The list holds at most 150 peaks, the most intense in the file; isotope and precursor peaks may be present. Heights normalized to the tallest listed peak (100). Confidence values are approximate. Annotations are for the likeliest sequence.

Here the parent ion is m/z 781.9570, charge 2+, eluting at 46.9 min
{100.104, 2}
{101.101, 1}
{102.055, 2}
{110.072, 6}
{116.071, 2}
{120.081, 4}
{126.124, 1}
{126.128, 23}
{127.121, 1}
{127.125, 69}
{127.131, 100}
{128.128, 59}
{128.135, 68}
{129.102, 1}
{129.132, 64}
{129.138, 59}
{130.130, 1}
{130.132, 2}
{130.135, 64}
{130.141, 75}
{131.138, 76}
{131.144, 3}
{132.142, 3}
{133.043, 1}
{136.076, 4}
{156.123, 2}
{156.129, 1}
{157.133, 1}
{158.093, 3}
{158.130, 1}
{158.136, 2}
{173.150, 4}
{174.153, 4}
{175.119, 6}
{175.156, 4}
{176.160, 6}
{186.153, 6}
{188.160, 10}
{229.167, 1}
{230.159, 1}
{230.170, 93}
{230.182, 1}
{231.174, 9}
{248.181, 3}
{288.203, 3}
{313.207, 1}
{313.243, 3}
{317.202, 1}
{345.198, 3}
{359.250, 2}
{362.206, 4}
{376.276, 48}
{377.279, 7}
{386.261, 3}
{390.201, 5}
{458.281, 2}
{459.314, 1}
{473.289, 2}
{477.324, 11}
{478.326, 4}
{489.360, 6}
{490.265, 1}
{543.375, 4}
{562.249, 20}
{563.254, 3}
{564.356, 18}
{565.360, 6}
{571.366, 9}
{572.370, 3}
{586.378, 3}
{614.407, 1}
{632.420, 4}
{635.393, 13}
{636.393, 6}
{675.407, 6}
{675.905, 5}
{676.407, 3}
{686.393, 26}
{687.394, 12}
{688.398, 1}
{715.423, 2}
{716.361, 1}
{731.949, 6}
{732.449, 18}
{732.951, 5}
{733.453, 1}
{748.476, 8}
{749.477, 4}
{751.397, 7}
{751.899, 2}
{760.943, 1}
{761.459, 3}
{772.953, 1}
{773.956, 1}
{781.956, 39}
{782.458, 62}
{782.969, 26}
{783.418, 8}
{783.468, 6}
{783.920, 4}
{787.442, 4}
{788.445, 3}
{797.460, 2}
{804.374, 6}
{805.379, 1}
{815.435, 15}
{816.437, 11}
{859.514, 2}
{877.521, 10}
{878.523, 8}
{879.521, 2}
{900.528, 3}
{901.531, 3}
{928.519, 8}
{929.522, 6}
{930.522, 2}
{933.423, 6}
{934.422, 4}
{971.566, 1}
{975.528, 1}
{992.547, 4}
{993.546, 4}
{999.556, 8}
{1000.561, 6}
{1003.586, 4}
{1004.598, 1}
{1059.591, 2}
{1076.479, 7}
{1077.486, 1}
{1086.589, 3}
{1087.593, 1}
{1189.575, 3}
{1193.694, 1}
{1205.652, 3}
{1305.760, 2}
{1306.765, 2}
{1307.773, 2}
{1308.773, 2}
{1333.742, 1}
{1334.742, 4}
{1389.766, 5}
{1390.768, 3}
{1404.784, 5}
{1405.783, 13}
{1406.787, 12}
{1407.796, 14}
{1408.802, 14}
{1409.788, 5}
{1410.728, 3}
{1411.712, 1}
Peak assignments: 376.276 y1 | 477.324 y2 | 564.356 y3 | 635.393 y4 | 748.476 y5 | 877.521 y6 | 992.547 y7 | 571.366 b2 | 686.393 b3 | 815.435 b4 | 928.519 b5 | 999.556 b6 | 1086.589 b7 | 359.250 y1-NH3 | 459.314 y2-H2O | 859.514 y6-H2O | 975.528 y7-NH3 | 543.375 a2 | 787.442 a4 | 900.528 a5 | 971.566 a6 | 772.953 p-H2O(2+) | 781.956 p(2+) | 102.055 E immonium | 230.170 tag ion | 126.124 tag reporter | 126.128 tag reporter | 127.121 tag reporter | 127.125 tag reporter | 127.131 tag reporter | 128.128 tag reporter | 128.135 tag reporter | 129.132 tag reporter | 129.138 tag reporter | 130.130 tag reporter | 130.132 tag reporter | 130.135 tag reporter | 130.141 tag reporter | 131.138 tag reporter | 131.144 tag reporter | 132.142 tag reporter 13C | 231.174 tag ion 13C | 377.279 y1 13C | 478.326 y2 13C | 565.360 y3 13C | 572.370 b2 13C | 636.393 y4 13C | 687.394 b3 13C | 688.398 b3 13C2 | 749.477 y5 13C | 782.458 p(2+) 13C | 788.445 a4 13C | 816.437 b4 13C | 878.523 y6 13C | 879.521 y6 13C2 | 901.531 a5 13C | 929.522 b5 13C | 930.522 b5 13C2 | 993.546 y7 13C | 1000.561 b6 13C | 1087.593 b7 13C
First choice: [TMT6plex]-LK[Succinyl]DELASTK[TMT6plex]
Estimated probability: 0.90
Chemical formula: C63[13C]8H121N13[15N]2O23; Mass error: +1.6 ppm; From protein: B-cell receptor-associated protein 31 (Bcap31, Q61335); Position in protein: 190-198

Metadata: Source species: Mus musculus. Conditions of this sample: strain: C57BL/6 background; material: tibialis anterior muscle; health: mixed: healthy and Duchenne muscular dystrophy models; time: 16 weeks of age; multiplexed genotypes: wild type, mdx, mdx52 (3 mice each); fraction: IEF fraction 26. Protein cleavage by trypsin. MS instrument: Q Exactive | fragmentation: HCD.